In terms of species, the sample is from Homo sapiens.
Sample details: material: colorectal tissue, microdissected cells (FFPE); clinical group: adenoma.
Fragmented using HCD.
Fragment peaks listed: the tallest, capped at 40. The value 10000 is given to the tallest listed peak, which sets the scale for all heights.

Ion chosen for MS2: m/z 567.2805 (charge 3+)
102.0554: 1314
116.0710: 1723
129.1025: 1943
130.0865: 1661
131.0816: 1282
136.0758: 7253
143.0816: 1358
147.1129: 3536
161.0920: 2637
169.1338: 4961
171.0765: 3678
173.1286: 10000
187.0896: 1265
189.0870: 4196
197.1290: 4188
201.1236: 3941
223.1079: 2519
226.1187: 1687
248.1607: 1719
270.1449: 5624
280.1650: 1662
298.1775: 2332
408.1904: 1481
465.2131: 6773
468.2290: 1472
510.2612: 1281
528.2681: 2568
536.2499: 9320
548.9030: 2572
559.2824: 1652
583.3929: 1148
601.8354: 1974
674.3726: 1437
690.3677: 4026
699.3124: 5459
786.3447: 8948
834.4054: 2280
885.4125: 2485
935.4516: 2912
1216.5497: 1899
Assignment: STVPVTTEVSYAGC[Carbamidomethyl]TK (firm, 99%)
Mods: carbamidomethylation on C14; Monoisotopic mass: 1698.8135 Da; Matched intensity: 78%; Bonds covered: 10 of 15; Protein match: Mucin-2 (MUC2, Q02817); Position in protein: 5186-5201; Organism: Homo sapiens; Measured neutral mass: 1698.820 Da; Residues the ladder does not order: S1-T2, V3-V5, T6-E8
Marked peaks: 147.1129 is y(1)+ | 248.1607 is y(2)+ | 408.1904 is y(3)+ | 465.2131 is y(4)+ | 536.2499 is y(5)+ | 699.3124 is y(6)+ | 786.3447 is y(7)+ | 885.4125 is y(8)+ | 1216.5497 is y(11)+ | 189.0870 is b(2)+ | 129.1025 is y(1)-H2O+ | 130.0865 is y(1)-NH3+ | 116.0710 is y(2)-NH3++ | 171.0765 is b(2)-H2O+ | 270.1449 is b(3)-H2O+ | 161.0920 is a(2)+ | 169.1338 is VP-CO internal | 173.1286 is TV-CO internal | 197.1290 is VP internal | 201.1236 is TV internal | 280.1650 is TVP-H2O internal | 298.1775 is TVP internal | 528.2681 is PVTTE internal | 102.0554 is imm E | 136.0758 is imm Y